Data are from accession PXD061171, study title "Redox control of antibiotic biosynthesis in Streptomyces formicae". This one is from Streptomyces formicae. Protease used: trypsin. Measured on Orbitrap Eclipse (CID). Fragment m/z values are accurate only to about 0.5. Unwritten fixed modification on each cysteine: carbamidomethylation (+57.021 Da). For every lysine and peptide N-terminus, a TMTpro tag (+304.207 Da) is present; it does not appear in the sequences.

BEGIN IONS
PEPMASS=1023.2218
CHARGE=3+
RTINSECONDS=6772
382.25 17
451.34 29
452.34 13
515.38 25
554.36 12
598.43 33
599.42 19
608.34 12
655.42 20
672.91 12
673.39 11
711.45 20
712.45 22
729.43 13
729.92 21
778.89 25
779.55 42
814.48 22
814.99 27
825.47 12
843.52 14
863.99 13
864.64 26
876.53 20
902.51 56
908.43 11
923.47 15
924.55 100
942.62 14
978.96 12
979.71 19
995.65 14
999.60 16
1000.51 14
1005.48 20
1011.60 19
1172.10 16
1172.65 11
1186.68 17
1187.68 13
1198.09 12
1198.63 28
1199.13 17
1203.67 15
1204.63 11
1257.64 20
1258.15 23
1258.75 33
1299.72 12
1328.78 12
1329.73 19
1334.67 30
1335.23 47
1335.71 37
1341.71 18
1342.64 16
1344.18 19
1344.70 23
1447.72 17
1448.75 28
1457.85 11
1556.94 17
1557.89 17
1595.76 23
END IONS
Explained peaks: {"382.25": "y_3 +HLL", "554.36": "y_5 +TA", "655.42": "y_6 +T", "942.62": "y_9 +DTA", "999.60": "y_10 +G", "1341.71": "y_13 +NDL", "1344.70": "b_10", "1457.85": "b_11 +I", "1556.94": "b_12 +V", "814.48": "b_13 2+ +A", "863.99": "b_14 2+ +V", "978.96": "b_16 2+ +ND", "1172.10": "b_20 2+", "1258.15": "b_22 2+ +AT", "1344.18": "b_24 2+ +TA", "924.55": "y_9-H2O", "1334.67": "b_24-H2O 2+", "1342.64": "y_13 M+1", "1557.89": "b_12 M+1"}
Best match: ALLEQGADIEIVAVNDLGDTATTAHLL [90%]
Modified residues: only the fixed ones; Chemical formula: C128[13C]7H224N32[15N]2O46; Theoretical neutral mass: 3066.6410 Da; Error: +0.9 ppm; Matched intensity: 31%; Bond coverage: 12 of 26; Observed mass: 3066.644 Da; Cleavage: one end was not made by the enzyme; Order taken from the database: A1-E10, N15-D16, D19-T20, T23-A24, H25-L27